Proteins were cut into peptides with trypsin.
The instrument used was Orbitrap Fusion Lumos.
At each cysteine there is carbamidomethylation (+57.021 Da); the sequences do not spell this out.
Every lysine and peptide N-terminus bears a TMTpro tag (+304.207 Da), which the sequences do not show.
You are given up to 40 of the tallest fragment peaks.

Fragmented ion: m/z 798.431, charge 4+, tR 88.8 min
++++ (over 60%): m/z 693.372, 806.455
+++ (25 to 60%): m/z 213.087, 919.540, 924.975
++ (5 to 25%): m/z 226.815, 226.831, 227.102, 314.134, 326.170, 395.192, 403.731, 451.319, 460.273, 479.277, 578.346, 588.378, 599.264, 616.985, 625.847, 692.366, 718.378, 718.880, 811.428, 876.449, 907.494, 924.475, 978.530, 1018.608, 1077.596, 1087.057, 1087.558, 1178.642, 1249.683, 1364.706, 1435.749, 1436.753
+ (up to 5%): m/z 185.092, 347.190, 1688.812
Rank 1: not identified